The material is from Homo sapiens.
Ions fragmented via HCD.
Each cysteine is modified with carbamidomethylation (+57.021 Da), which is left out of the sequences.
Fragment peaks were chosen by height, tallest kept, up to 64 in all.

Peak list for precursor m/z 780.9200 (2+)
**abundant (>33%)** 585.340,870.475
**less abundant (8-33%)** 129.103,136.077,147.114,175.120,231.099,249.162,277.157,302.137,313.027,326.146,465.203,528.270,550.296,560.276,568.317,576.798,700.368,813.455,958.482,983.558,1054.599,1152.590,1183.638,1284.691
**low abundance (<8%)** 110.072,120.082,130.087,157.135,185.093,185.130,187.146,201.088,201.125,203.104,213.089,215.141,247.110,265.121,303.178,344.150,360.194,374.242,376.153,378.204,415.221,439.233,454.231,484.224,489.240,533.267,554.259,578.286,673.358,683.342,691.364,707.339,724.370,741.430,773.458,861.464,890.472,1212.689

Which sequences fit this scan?
LYTEALGIDPNNIK, probability 99%

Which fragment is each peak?
129.103 -> y1-H2O, 130.087 -> y1-NH3, 136.077 -> immonium Y, 147.114 -> y1, 157.135 -> int(AL-CO), 185.093 -> int(DP-CO), 185.130 -> int(AL), 201.088 -> int(EA), 203.104 -> int(TE-CO), 213.089 -> int(DP), 231.099 -> int(TE), 247.110 -> int(YT-H2O), 249.162 -> a2, 265.121 -> int(YT), 277.157 -> b2, 302.137 -> int(TEA), 326.146 -> int(PNN), 360.194 -> b3-H2O, 374.242 -> y3, 378.204 -> b3, 415.221 -> int(TEAL), 439.233 -> int(PNNI), 465.203 -> int(YTEA), 489.240 -> b4-H2O, 560.276 -> b5-H2O, 568.317 -> y5-NH3, 578.286 -> b5, 585.340 -> y5, 673.358 -> b6-H2O, 683.342 -> y6-NH3, 691.364 -> b6, 700.368 -> y6, 813.455 -> y7, 870.475 -> y8, 983.558 -> y9, 1054.599 -> y10, 1183.638 -> y11, 1284.691 -> y12

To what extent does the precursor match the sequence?
theoretical_mz=780.9170; error=+3.8 ppm.